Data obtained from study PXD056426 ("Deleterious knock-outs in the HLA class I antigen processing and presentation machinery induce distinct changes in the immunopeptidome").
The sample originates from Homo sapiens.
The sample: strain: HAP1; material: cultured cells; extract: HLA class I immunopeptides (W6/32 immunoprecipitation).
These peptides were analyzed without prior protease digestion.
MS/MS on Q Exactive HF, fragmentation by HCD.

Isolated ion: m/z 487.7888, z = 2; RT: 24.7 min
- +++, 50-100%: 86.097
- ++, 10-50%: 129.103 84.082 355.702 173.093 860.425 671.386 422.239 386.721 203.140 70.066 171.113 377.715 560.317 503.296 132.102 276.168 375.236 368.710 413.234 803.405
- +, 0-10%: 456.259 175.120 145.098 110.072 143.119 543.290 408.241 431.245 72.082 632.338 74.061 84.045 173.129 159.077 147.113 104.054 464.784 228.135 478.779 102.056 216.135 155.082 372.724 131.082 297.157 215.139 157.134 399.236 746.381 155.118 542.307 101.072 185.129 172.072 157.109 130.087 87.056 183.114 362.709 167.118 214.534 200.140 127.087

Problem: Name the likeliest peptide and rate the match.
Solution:
- REAVSKTAL, 0.99

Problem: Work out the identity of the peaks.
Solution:
Imm-L/I: 86.097
Imm-K-NH3: 84.082
b6: 671.386
b8(2+): 422.239
b7(2+): 386.721
y2: 203.140
b7-H2O(2+): 377.715
y1: 132.102
b8-H2O(2+): 413.234
b4: 456.259
b5: 543.290
Imm-V: 72.082
Imm-T: 74.061
Imm-E-H2O: 84.045
parent-H2O(2+): 478.779
Imm-E: 102.056
y2-H2O: 185.129

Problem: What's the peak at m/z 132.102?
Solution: The peak at m/z 132.102 comes from y1, that is, the last residue (L), charge 1+.